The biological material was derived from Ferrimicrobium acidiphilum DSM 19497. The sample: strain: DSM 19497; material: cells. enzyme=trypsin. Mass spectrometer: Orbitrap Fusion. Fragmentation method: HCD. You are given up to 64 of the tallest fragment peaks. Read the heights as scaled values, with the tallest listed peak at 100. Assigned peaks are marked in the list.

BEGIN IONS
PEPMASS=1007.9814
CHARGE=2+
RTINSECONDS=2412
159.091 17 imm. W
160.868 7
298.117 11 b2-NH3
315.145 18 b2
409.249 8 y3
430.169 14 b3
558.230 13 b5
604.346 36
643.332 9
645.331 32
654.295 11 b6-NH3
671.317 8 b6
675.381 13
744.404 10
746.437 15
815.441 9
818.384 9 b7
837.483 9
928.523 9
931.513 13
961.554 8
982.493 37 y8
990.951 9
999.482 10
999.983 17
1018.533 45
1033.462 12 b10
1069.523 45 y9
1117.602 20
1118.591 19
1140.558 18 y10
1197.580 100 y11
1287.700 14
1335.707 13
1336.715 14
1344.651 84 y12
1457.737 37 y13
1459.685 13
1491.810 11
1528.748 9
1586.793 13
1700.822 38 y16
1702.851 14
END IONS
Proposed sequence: WQDGALFGASPEEAFYVK
Reliability: secure, 99%
PTMs: none
Calculated monoisotopic mass: 2013.9472 Da
Share of listed intensity explained: 55%
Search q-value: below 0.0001
Protein's organism: Ferrimicrobium acidiphilum
Observed mass: 2013.948 Da
Specificity: one end was not made by the enzyme